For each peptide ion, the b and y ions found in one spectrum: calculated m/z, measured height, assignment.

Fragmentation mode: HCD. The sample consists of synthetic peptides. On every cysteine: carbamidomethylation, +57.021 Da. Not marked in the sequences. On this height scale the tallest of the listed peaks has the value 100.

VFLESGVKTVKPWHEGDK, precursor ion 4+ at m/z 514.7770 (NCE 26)
147.1128 1 y1
247.1441 10 b2
262.1397 1 y2
293.1350 1 y5 2+
319.1612 1 y3
360.2282 1 b3
399.5401 1 y10 3+
434.7010 4 y7 2+
442.2385 1 y11 3+
448.2038 1 y4
489.2708 1 b4
494.2684 1 y13 3+
498.7485 1 y8 2+
523.2791 6 y14 3+
548.2827 1 y9 2+
566.2933 10 y15 3+
576.3028 1 b5
585.2627 1 y5
598.8066 1 y10 2+
598.9894 1 b16 3+
603.9880 100 y16 3+
633.3243 1 b6
637.3317 1 b17 3+
653.0108 51 y17 3+
662.8541 1 y11 2+
712.3882 1 y12 2+
732.3926 1 b7
740.8990 2 y13 2+
771.3420 1 y6
784.4150 10 y14 2+
848.9363 8 y15 2+
868.3948 3 y7
905.4783 1 y16 2+
961.5353 1 b9
996.4897 1 y8
1196.6058 1 y10

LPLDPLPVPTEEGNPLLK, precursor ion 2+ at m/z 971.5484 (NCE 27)
147.1128 7 y1
211.1441 29 b2
260.1969 10 y2
324.2282 16 b3
439.2551 100 b4
470.3337 21 y4
536.3079 22 b5
549.2955 10 y10 2+
641.3981 4 y6
647.3561 14 y12 2+
649.3920 61 b6
746.4447 2 b7
752.4245 26 y14 2+
770.4407 4 y7
809.9380 7 y15 2+
845.5131 33 b8
899.4833 3 y8
915.0064 21 y17 2+
1097.5837 56 y10
1172.6561 3 b11
1196.6521 5 y11
1293.7048 91 y12
1358.7202 3 b13
1406.7889 6 y13
1472.7632 12 b14
1503.8417 52 y14
1618.8687 7 y15

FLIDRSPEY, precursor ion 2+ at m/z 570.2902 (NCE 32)
182.0812 43 y1
261.1598 23 b2
408.1765 5 y3
415.2320 4 b7 2+
645.3719 4 b5
651.3097 9 y5
732.4039 5 b6
766.3366 33 y6
879.4207 100 y7
958.4993 13 b8
992.5048 16 y8